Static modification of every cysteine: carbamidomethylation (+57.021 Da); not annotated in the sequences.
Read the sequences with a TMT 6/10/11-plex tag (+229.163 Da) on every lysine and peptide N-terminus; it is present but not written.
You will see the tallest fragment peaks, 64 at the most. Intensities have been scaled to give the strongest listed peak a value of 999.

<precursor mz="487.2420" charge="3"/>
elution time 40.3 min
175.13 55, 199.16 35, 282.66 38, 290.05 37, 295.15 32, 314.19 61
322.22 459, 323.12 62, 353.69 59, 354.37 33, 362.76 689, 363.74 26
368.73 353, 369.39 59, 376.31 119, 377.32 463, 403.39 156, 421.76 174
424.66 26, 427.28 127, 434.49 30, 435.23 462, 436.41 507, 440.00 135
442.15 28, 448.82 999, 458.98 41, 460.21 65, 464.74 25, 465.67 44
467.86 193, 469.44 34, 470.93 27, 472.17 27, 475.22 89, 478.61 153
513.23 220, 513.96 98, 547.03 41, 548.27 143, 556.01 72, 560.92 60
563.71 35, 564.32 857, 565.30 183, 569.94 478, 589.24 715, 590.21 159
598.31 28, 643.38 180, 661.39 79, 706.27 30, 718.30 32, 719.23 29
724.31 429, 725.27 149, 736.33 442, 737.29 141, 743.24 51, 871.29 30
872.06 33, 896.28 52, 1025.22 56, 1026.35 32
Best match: TEEFCEIFR (confident, 99%)
Chemical formula: C62[13C]4H99N14[15N]O20S
Monoisotopic mass: 1458.7016 Da
Share of listed intensity explained: 71%
Bonds covered: 7 of 8
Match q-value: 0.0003
Protein match: CaM kinase-like vesicle-associated protein (CAMKV, Q8NCB2)
Neutral mass: 1458.704 Da
Residues the ladder does not order: T1-E2
Peak labels: 175.13 y1; 322.22 y2; 435.23 y3; 564.32 y4; 282.66 y4^2; 724.31 y5; 362.76 y5^2; 871.29 y6; 436.41 y6^2; 460.21 b2; 589.24 b3; 736.33 b4; 368.73 b4^2; 896.28 b5; 448.82 b5^2; 513.23 b6^2; 569.94 b7^2; 643.38 b8^2; 706.27 y5-18; 427.28 y6-18^2; 442.15 b2-18; 718.30 b4-18; 590.21 b3 M+1; 725.27 y5 M+1; 737.29 b4 M+1

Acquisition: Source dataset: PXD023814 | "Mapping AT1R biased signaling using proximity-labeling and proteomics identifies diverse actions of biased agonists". Source species: Homo sapiens. Sample details: material: cells (streptavidin-enriched proximity-labeled proteins); genotype: doxycycline-inducible AT1R-APEX overexpression; extract: biotin-streptavidin enrichment; method: TMT multiplexed labeling, Orbitrap. Proteins were subjected to digestion with trypsin. Fragmentation | CID. The fragment scans are low resolution (about ±0.5 m/z).